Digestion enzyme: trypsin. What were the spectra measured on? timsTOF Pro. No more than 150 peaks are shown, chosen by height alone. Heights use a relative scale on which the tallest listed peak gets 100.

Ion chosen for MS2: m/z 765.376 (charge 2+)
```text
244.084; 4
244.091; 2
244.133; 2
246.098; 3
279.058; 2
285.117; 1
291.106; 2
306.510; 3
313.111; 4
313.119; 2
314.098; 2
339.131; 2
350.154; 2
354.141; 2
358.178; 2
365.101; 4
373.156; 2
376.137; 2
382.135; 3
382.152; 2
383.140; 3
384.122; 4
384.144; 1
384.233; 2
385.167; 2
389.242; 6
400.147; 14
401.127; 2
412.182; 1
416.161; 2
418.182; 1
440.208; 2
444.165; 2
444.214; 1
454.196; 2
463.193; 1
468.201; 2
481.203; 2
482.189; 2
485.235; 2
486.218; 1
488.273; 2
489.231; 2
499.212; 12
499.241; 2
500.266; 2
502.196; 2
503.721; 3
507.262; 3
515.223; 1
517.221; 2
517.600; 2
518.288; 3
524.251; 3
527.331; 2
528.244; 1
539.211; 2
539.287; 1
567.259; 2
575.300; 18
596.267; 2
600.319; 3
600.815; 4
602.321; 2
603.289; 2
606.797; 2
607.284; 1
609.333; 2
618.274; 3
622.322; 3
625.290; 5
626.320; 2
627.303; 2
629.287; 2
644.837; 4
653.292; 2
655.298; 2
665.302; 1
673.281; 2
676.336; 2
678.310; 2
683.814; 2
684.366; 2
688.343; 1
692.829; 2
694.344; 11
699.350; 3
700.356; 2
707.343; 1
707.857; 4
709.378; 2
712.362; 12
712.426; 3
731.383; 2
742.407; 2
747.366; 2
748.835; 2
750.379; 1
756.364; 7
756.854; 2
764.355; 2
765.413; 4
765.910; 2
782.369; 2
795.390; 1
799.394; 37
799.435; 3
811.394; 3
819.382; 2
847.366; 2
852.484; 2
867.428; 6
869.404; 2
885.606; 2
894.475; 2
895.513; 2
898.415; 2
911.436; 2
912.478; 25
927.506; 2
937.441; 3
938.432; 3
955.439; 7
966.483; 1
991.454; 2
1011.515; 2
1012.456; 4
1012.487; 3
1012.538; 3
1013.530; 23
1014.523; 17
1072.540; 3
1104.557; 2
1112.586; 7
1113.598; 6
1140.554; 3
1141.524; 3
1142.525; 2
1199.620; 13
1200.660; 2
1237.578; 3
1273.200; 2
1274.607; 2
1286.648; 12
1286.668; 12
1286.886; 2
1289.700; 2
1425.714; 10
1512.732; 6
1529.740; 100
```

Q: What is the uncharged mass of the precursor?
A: Subtract 1.00728 from the m/z and multiply the result by 2: 1528.737 Da.

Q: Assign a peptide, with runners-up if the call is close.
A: {"DQSSVTLSHGELEK": "99%"}

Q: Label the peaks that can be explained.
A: 389.24 y3, 518.29 y4, 575.30 y5, 712.36 y6, 799.39 y7, 912.48 y8, 1013.53 y9, 507.26 y9 2+, 1112.59 y10, 1199.62 y11, 600.32 y11 2+, 1286.67 y12, 707.86 y13 2+, 244.09 b2, 517.22 b5, 618.27 b6, 955.44 b9, 1012.46 b10, 1141.52 b11, 500.27 y4-H2O, 694.34 y6-H2O, 782.37 y7-NH3, 894.48 y8-H2O, 699.35 y13-NH3 2+, 313.11 b3-H2O, 314.10 b3-NH3, 400.15 b4-H2O, 401.13 b4-NH3, 499.21 b5-H2O, 937.44 b9-H2O, 938.43 b9-NH3, 1237.58 b12-NH3, 683.81 b13-NH3 2+, 489.23 a5, 756.36 precursor-H2O 2+, 756.85 precursor-NH3 2+, 1529.74 precursor, 600.82 y11 2+ isotope, 1113.60 y10 isotope, 1142.53 b11 isotope

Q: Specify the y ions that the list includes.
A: y3, y4, y5, y6, y7, y8, y9, y10, y11, y12 and y13.

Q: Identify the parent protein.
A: Myosin-9 (LOC113050906, A0A6P6KD09, Carassius auratus), residues 201 to 214 (other genes whose proteins hold it: 7).

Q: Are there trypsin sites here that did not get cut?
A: Zero.

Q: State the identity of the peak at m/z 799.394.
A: m/z 799.394: y7, the last 7 residues (SHGELEK), charge 1+.